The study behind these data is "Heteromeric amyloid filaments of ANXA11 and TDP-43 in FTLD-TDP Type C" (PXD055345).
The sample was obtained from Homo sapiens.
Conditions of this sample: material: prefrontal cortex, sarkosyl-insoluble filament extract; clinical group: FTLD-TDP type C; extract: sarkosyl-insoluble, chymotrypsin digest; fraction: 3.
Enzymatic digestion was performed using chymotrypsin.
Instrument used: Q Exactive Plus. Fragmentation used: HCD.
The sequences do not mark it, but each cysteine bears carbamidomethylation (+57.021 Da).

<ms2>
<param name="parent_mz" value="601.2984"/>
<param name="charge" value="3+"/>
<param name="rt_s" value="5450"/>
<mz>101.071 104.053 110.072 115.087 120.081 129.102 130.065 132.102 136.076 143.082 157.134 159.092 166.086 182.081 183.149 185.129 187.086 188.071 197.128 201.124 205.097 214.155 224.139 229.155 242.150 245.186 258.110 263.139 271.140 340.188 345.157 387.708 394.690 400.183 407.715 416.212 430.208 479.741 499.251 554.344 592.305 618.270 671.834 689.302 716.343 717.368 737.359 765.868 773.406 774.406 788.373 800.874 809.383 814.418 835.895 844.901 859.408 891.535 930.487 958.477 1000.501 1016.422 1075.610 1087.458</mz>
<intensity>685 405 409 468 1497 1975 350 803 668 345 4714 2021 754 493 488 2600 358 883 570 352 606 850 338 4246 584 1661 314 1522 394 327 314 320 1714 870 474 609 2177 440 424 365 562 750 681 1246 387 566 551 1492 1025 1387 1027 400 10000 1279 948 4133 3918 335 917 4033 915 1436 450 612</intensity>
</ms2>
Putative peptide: LASGMARDWPDARGIW, 0.99
Mods: none | Formula: C80H120N24O22S | Monoisotopic mass: 1800.8730 Da | Precursor mass error: +0.2 ppm | Intensity explained: 41% | Cleavages seen: 9 of 15 | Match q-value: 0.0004 | Measured neutral mass: 1800.873 Da | Stretches of unproven order: A6-D8, D11-I15
Annotated peaks: 104.05 = imm(M), 157.13 = a2, 159.09 = imm(W), 185.13 = b2, 187.09 = y1-H2O, 205.10 = y1, 407.72 = y7++, 671.83 = y11++, 717.37 = y6, 737.36 = y12++, 765.87 = y13++, 800.87 = y14-NH3++, 809.38 = y14++, 814.42 = y7, 835.90 = y15-H2O++, 844.90 = y15++, 1000.50 = y8